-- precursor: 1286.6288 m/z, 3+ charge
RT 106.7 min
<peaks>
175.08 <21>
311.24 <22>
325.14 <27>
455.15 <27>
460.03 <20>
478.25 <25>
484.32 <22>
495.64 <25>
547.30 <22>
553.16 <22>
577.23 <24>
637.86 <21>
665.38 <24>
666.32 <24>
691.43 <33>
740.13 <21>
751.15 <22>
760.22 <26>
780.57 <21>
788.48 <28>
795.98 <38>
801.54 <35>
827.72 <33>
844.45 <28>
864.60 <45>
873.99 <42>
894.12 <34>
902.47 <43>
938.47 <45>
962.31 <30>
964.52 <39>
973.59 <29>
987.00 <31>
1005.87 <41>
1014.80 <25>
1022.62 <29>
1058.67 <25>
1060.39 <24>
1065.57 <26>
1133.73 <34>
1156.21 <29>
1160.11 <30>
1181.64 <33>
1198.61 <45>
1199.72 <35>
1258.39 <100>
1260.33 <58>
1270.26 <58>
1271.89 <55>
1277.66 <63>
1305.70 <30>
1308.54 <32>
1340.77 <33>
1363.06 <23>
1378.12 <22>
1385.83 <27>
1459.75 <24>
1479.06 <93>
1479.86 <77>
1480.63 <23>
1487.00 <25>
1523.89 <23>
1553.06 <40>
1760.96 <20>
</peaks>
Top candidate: AGVDYAPNLPPFPSPADVKETMTPGYPQ[+0.9840]DLDIIDGR
Confidence: 0.70
Alternative assignments: AGVDYAPNLPPFPSPADVKETMTPGYPQDLDIIDGR picked at isotope +1 (0.05)
A deamidated peptide is hard to tell from a heavier isotope of the unmodified one.
Interpreted peaks (first sequence): 175.08 y1+, 460.03 y4+, 801.54 y7+, 1305.70 y11+, 1459.75 y13+, 1260.33 y23++, 1308.54 y24++, 1479.06 y27++, 577.23 b6+, 788.48 b8+, 1523.89 b15+, 325.14 b4-H2O+, 478.25 a5+

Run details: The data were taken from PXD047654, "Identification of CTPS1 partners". Sampled organism(s): Homo sapiens. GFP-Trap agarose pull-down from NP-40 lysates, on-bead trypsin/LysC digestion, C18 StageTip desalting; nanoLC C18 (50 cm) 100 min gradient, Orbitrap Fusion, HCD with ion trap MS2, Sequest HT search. Sample conditions: strain: HEK293T; material: cells; extract: GFP-Trap immunoprecipitate, on-bead tryptic digest. For digestion, trypsin was used. How were the spectra acquired? On Orbitrap Fusion, using HCD. Expect fragment mass errors of up to 0.5 m/z.